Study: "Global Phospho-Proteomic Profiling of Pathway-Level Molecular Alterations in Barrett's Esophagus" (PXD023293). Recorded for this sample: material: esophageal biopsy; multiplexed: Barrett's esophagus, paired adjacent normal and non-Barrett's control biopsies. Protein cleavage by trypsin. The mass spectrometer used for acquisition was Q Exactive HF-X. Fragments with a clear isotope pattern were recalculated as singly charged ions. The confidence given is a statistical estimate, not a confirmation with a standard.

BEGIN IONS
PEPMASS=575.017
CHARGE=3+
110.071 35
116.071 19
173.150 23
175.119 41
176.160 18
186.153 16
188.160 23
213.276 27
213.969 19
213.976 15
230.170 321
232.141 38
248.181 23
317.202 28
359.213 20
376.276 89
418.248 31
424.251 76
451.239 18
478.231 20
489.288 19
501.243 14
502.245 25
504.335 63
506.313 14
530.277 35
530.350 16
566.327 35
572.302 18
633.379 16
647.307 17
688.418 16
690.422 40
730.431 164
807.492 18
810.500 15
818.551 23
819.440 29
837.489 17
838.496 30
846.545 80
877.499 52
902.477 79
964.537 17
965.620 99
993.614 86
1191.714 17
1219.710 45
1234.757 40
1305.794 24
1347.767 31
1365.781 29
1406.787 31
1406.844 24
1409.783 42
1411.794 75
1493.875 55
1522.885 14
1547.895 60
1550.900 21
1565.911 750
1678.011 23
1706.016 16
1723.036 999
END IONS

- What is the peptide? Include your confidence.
  [TMT6plex]-STAK[TMT6plex]FPEQK[TMT6plex]
Certainty: 0.99

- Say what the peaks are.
  230.17  intact tag
317.20  b1
376.28  y1
418.25  b2
489.29  b3
504.34  y2
633.38  y3
730.43  y4
818.55  a4
846.55  b4
877.50  y5
965.62  a5
993.61  b5
1191.71  a7
1219.71  b7
1234.76  y6
1305.79  y7
1347.77  b8
1406.84  y8
1723.04  parent

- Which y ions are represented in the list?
  y1, y2, y3, y4, y5, y6, y7 and y8.

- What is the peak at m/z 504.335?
  m/z 504.335 corresponds to y2, i.e. the last 2 residues (QK), charge 1+.

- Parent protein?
  Brefeldin A-inhibited guanine nucleotide-exchange protein 1 (ARFGEF1, Q9Y6D6), residues 1604 to 1612.

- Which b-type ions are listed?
  b1, b2, b3, b4, b5, b7 and b8.